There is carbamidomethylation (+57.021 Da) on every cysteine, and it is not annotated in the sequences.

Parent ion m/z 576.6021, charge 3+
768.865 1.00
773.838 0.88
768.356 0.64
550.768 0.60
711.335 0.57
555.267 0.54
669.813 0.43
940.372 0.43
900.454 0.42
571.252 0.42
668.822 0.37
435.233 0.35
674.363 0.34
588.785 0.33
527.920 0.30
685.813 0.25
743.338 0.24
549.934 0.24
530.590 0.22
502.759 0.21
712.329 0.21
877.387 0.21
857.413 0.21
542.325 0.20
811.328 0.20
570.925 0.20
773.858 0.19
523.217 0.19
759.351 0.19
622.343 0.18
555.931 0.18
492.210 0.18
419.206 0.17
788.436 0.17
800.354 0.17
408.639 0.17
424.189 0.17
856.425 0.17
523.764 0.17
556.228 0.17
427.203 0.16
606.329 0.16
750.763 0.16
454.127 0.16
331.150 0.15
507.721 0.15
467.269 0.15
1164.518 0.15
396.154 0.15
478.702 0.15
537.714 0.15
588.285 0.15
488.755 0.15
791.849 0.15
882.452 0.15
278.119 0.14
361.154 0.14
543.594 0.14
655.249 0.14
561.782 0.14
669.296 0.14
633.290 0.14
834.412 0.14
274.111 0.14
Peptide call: KNM[Oxidation]YEEEINETRR
Chance of being right: 99%
Modified residues: oxidation on M3 | Molecular formula: C70H114N22O27S | Calculated monoisotopic mass: 1726.7944 Da | Explained intensity: 31% | Organism: Mus musculus | Neutral mass: 1726.784 Da
Matched peaks:
523.764 y8^2+
570.925 precursor-NH3^3+
588.285 y9^2+
669.813 y10^2+
711.335 y11-CH4SO^2+
743.338 y11^2+
768.356 y12-CH4SO^2+
768.865 y12-CH4SO^2+ 13C
788.436 y6
791.849 y12-NH3^2+
800.354 y12^2+
811.328 b6
900.454 y7-NH3
940.372 b7

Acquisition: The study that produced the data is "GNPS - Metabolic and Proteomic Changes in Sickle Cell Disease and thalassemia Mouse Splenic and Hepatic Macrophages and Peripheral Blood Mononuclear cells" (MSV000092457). The biological source of the sample is Mus musculus. Experimental condition: material: spleen macrophages; health: beta-thalassemia; genotype: Hbbth3/+ (heterozygous beta1/beta2 globin deletion). The peptides result from digestion with trypsin. Acquired on timsTOF Pro 2.